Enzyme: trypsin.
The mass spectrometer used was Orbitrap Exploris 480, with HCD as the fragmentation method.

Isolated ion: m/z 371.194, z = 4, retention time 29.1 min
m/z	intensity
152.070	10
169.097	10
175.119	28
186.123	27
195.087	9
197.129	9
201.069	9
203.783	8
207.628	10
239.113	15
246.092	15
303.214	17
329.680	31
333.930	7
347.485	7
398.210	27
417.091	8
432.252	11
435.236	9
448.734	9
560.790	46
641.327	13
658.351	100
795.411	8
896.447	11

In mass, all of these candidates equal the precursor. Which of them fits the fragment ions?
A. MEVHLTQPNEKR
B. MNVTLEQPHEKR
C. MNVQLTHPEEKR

Select C (MNVQLTHPEEKR).

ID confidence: 99%
Labelled peaks: 175.12 (y1) | 207.63 (y3-H2O^2+) | 239.11 (int. TH) | 246.09 (b2) | 303.21 (y2) | 329.68 (y5^2+) | 398.21 (y6^2+) | 432.25 (y3) | 448.73 (y7^2+) | 560.79 (y9-NH3^2+) | 641.33 (y5-NH3) | 658.35 (y5) | 795.41 (y6) | 896.45 (y7)